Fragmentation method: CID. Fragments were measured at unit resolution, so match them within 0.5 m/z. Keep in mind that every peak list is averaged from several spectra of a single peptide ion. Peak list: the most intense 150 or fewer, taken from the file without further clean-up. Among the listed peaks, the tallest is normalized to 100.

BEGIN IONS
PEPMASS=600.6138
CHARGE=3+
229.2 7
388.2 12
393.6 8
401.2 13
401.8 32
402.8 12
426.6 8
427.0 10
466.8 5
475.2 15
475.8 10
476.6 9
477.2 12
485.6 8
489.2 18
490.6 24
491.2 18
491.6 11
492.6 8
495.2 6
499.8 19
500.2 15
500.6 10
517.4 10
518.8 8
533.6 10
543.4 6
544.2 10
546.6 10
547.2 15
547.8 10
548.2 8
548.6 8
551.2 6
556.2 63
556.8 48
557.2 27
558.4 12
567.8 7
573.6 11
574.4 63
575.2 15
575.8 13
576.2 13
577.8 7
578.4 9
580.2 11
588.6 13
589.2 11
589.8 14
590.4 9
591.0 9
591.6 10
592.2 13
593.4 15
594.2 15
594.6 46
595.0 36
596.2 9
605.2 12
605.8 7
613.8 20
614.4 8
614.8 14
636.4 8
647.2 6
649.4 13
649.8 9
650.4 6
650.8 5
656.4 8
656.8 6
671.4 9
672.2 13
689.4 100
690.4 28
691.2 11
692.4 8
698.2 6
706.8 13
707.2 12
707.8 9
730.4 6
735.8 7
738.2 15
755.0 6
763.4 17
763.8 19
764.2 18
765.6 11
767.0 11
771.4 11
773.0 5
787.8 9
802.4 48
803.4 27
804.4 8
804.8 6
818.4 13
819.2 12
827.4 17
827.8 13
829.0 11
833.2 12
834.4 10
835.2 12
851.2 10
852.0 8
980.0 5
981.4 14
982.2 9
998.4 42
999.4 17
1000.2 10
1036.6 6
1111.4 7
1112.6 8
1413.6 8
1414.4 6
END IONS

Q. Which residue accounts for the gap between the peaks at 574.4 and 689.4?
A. The interval measures 115.0 and matches aspartate (D), residue mass 115.0.

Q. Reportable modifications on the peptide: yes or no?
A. Yes (carbamidomethylation on C5).

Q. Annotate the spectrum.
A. 388.2 = y3, 517.4 = y4, 574.4 = y5, 689.4 = y6, 802.4 = y7, 401.8 = y7^2, 475.2 = y8^2, 1036.6 = y9, 518.8 = y9^2, 656.4 = y11^2, 489.2 = b4, 764.2 = b6, 998.4 = b8, 499.8 = b8^2, 1111.4 = b9, 556.2 = b9^2, 613.8 = b10^2, 706.8 = b12^2, 763.8 = b13^2, 827.4 = b14^2, 851.2 = y14^2 or b7, 594.6 = precursor-H2O^3, 690.4 = y6 M+1, 803.4 = y7 M+1, 999.4 = b8 M+1

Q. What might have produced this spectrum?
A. VQNFC[Carbamidomethyl]DSFLDGELQK (0.99)

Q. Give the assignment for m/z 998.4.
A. The ion b8 accounts for m/z 998.4: the first 8 residues (VQNFCDSF), charge 1+.

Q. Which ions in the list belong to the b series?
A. b4, b6, b8, b9, b10, b12, b13 and b14.